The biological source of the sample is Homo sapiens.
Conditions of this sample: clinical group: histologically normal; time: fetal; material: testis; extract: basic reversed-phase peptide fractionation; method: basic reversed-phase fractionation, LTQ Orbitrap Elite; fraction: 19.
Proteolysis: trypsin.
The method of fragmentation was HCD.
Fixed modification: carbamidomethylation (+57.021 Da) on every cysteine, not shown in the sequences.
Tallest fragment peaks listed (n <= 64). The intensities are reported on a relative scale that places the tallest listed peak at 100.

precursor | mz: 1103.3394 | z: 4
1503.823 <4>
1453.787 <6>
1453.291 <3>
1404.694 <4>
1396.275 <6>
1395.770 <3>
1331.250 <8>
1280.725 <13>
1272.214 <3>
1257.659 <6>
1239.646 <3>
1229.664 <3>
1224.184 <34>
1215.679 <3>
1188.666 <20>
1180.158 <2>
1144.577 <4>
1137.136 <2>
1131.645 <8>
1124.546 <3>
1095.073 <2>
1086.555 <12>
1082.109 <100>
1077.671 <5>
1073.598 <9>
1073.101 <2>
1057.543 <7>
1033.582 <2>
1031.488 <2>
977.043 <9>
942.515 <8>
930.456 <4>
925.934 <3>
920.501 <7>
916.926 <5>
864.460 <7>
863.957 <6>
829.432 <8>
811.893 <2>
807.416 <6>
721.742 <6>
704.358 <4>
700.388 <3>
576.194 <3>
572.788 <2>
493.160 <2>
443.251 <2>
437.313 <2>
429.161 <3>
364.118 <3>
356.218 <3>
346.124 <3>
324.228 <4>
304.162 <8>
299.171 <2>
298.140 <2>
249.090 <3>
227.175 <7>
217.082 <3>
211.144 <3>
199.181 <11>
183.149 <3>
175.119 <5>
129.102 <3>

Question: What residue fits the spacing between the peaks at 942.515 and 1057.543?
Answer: Peak-to-peak difference 115.028; matches aspartate (D), residue mass 115.027.

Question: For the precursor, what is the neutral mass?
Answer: Result 4409.328 Da; calc: (m/z − 1.00728) × 4.

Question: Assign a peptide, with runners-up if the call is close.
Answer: LLESKEELDSLM[Oxidation]TDETIANVPILILGNKIDRPEAISEER [0.90]

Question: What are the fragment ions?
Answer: y1 = 175.119, y2 = 304.162, y6 = 704.358, y8 = 930.456, y9 = 1086.555, y14 2+ = 807.416, y15 2+ = 863.957, y16 2+ = 920.501, y17 2+ = 977.043, y18 2+ = 1033.582, y19 2+ = 1082.109, y19 3+ = 721.742, y20 2+ = 1131.645, y21 2+ = 1188.666, y22 2+ = 1224.184, y23 2+ = 1280.725, y24 2+ = 1331.250, y25 2+ = 1395.770, y26 2+ = 1453.291, y27 2+ = 1503.823, b2 = 227.175, b3 = 356.218, b4 = 443.251, b6 = 700.388, b7 = 829.432, b8 = 942.515, b9 = 1057.543, b10 = 1144.577, b10 2+ = 572.788, b11 = 1257.659, b12 = 1404.694, b16 2+ = 925.934, b20 2+ = 1124.546, y19-H2O 2+ = 1073.101, y19-NH3 2+ = 1073.598, y21-NH3 2+ = 1180.158, y22-NH3 2+ = 1215.679, y23-NH3 2+ = 1272.214, b11-H2O = 1239.646, b16-H2O 2+ = 916.926, a2 = 199.181, a11 = 1229.664, int. PI-CO = 183.149, int. PI = 211.144, int. ES = 217.082, int. M[Oxidation]T = 249.090, int. PEA = 298.140, int. IAN = 299.171, int. PIL = 324.228, int. TDE = 346.124, int. M[Oxidation]TD = 364.118, int. PILI = 437.313, int. M[Oxidation]TDE = 493.160, y15 2+ isotope = 864.460, y25 2+ isotope = 1396.275, y26 2+ isotope = 1453.787

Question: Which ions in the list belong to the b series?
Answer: b2, b3, b4, b6, b7, b8, b9, b10, b11, b12, b16 and b20.

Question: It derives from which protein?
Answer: Small COPII coat GTPase SAR1B (SAR1B, Q9Y6B6), residues 108 to 146.

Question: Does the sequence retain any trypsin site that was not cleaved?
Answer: Yes, 2: after K5 and K28.

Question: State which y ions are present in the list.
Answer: y1, y2, y6, y8, y9, y14, y15, y16, y17, y18, y19, y20, y21, y22, y23, y24, y25, y26 and y27.